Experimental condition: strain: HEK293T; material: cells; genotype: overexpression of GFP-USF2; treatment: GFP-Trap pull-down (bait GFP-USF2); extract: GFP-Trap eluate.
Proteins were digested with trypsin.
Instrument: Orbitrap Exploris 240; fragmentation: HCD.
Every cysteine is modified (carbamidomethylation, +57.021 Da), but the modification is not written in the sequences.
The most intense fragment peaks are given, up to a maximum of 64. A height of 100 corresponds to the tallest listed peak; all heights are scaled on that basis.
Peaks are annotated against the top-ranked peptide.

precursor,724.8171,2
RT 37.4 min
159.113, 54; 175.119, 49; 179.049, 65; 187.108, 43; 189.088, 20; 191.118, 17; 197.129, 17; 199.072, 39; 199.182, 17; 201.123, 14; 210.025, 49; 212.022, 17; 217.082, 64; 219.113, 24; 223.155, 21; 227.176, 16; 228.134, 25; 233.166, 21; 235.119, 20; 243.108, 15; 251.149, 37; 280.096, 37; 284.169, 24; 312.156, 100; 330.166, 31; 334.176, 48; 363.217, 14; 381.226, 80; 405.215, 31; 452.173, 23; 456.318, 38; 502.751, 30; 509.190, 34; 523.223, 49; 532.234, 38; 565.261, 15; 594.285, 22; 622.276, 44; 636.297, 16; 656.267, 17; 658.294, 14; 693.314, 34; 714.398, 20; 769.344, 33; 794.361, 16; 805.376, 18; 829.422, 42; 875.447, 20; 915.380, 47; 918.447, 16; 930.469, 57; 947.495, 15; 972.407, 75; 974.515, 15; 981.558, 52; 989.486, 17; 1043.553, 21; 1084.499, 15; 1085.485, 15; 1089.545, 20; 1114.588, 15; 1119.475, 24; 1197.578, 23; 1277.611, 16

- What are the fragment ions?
  179.049 y1, 189.088 a2, 199.072 b2-H2O, 217.082 b2, 280.096 y2, 312.156 b3-H2O, 330.166 b3, 452.173 PCGH internal, 658.294 y6, 915.380 y8, 972.407 y9, 1119.475 y10

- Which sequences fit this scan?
  DTLFGPCGHIATC [very strong, 99%]

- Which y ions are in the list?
  y1, y2, y6, y8, y9 and y10.

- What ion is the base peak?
  m/z 312.156, ion b3-H2O, the first 3 residues (DTL), charge 1+ after loss of water.

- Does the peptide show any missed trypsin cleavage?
  There are none.